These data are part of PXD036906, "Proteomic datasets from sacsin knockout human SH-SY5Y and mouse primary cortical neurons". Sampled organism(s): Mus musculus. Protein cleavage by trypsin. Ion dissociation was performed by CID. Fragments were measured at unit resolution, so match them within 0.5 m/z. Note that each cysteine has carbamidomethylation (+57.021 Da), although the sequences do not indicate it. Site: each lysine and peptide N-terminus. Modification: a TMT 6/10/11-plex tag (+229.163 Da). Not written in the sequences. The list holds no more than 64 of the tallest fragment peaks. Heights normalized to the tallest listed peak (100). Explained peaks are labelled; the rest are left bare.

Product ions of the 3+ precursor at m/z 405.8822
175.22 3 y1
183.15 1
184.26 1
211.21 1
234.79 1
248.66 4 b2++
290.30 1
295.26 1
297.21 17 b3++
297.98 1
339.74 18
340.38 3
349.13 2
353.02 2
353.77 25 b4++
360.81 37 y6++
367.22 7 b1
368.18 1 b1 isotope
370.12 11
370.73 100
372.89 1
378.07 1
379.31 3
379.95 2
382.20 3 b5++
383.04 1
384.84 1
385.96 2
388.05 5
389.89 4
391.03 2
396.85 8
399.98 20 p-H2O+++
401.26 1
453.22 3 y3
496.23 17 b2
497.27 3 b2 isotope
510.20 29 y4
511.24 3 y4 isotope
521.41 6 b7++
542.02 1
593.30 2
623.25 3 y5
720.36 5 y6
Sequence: HEPIGYDR
Certainty: near certain, 99%
Modified residues: only the fixed ones
Theoretical neutral mass: 1214.6247 Da
Share of listed intensity explained: 51%
Bond coverage: 6 of 7
Organism: Mus musculus
Residues whose order the peaks leave open: Y6-D7